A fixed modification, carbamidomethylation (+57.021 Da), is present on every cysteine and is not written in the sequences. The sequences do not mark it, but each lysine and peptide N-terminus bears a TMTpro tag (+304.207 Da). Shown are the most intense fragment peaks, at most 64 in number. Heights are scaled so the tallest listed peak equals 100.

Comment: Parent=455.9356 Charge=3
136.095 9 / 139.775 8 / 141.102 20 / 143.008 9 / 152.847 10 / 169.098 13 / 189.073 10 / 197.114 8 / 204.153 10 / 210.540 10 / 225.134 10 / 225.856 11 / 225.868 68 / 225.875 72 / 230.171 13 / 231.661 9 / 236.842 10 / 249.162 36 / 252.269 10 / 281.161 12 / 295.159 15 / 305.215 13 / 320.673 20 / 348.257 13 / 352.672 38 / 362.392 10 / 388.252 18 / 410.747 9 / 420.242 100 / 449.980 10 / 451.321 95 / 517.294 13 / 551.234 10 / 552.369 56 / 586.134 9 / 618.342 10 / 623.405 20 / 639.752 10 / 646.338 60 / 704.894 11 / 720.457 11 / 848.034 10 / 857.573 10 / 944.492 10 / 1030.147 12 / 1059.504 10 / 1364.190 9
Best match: DPEPATK (0.99)
Elemental formula: C48[13C]14H102N10[15N]4O19 | Calculated mass: 1364.7797 Da | Precursor error: +3.9 ppm | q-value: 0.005 | From protein: ADP-ribosylation factor GTPase-activating protein 3 (Arfgap3, Q4KLN7) | Organism: Rattus norvegicus
Fragment ions: 305.215 -> tag ion, 420.242 -> b1, 451.321 -> y1, 517.294 -> b2, 552.369 -> y2, 618.342 -> a3, 623.405 -> y3, 646.338 -> b3, 720.457 -> y4

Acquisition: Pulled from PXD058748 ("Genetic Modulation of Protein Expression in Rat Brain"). Source organism: Rattus norvegicus. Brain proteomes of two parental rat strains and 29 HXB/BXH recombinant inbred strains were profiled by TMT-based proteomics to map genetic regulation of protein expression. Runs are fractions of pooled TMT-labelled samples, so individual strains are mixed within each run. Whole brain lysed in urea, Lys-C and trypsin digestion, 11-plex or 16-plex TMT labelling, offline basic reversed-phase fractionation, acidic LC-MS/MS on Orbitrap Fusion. Sample conditions: material: whole brain. The proteins underwent trypsin digestion. Fragmentation: HCD; instrument: Orbitrap Fusion.